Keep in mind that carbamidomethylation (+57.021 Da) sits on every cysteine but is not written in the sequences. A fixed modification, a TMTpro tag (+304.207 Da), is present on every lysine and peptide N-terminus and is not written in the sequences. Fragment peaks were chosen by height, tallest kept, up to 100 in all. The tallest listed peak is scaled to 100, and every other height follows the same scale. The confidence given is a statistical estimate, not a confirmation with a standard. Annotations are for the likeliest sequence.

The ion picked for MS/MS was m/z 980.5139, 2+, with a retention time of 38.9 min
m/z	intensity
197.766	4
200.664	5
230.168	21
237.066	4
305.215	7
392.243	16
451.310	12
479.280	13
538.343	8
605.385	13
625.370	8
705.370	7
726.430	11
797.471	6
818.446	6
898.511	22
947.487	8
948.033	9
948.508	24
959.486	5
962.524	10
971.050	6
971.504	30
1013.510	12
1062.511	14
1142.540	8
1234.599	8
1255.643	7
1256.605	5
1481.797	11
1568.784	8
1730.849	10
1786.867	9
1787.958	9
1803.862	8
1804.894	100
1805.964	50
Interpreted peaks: y1+ 451.310; y2+ 538.343; y3+ 625.370; y4+ 726.430; y5+ 797.471; y6+ 898.511; y9+ 1255.643; y12+ 1568.784; b1+ 392.243; b2+ 479.280; b4+ 705.370; b5+ 818.446; b6+ 947.487; b7+ 1062.511; b9+ 1234.599; precursor-H2O++ 971.504; intact tag 305.215
Plausible peptides: {"SSPELEDTATSSK": 0.99}
PTMs: only the fixed ones | Calculated mass: 1959.0294 Da | Mass error: -8.2 ppm | Bond coverage: 11 of 12 | Source protein: Proliferation marker protein Ki-67 (MKI67, P46013) | Position in protein: 2827-2839 | Species: Homo sapiens | Precursor neutral mass: 1959.013 Da | Order taken from the database: P3-E4

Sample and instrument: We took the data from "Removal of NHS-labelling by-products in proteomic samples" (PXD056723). Organisms in this study: Homo sapiens and Bos taurus. Experimental condition: strain: Expi293; material: cell line tryptic peptides; treatment: Tris quench. Peptides were generated by digestion with trypsin. The mass spectrometer used was Orbitrap Ascend, with HCD as the fragmentation method.